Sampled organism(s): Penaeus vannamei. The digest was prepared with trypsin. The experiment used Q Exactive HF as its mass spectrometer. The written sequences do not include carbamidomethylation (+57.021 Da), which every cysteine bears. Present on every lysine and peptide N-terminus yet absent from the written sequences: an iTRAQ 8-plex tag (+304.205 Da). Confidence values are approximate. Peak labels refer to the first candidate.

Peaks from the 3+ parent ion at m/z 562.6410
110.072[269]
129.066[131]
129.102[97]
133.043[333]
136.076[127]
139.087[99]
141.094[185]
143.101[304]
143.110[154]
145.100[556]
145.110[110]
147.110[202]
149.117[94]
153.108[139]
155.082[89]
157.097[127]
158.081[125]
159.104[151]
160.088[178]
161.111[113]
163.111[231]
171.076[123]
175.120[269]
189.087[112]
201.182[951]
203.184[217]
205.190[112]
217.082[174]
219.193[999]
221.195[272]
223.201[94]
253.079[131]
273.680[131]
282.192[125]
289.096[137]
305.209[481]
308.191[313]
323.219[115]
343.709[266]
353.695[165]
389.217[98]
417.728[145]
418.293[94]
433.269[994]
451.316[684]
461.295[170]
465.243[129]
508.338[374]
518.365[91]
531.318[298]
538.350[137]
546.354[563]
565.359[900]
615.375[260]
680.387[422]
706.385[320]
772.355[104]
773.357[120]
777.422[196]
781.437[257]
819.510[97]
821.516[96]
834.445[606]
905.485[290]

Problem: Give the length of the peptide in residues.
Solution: 11 residues in total.

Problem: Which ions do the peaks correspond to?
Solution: y1+ 451.316, y2+ 508.338, y3+ 565.359, y4+ 680.387, y5+ 781.437, b1+ 433.269, b2+ 546.354, b3+ 706.385, b4+ 777.422, b5+ 834.445, b6+ 905.485, a2+ 518.365, internal CAG 289.096, imm(C(cam)) 133.043, cleaved tag 305.209

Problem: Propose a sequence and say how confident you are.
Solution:
#1 QLCAGATDGGK, near certain, 99%

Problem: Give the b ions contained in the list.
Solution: b1, b2, b3, b4, b5 and b6.

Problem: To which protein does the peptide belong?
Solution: Prophenoloxidase activating enzyme (ppae, K7WDM8), residues 395 to 405.